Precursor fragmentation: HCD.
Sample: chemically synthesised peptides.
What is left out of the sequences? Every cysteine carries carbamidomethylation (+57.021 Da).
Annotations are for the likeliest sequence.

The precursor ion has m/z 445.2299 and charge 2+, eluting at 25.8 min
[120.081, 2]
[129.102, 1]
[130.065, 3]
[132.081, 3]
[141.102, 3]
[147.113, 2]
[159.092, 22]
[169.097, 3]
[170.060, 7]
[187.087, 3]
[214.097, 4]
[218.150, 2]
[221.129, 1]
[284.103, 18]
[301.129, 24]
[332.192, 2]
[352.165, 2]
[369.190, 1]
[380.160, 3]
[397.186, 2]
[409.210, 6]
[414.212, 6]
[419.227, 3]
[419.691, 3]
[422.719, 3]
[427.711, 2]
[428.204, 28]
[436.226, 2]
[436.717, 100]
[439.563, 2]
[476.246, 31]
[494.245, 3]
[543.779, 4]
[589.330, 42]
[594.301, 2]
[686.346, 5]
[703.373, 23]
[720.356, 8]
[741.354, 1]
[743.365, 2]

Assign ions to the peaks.
129.102 y_1-H2O, 147.113 y_1, 159.092 imm W, 218.150 y_2, 284.103 b_2-NH3, 301.129 b_2, 332.192 y_3, 397.186 b_3-NH3, 414.212 b_3, 419.227 y_4, 436.226 p-H2O^2, 436.717 p-NH3^2, 476.246 y_5, 589.330 y_6, 686.346 y_7-NH3, 703.373 y_7

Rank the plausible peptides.
WNLGSNAK, 99%

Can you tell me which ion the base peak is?
The peak at m/z 436.717 belongs to p-NH3^2, i.e. the whole peptide after loss of ammonia.

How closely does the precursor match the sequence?
Error -0.1 ppm vs. calculated m/z 445.2300.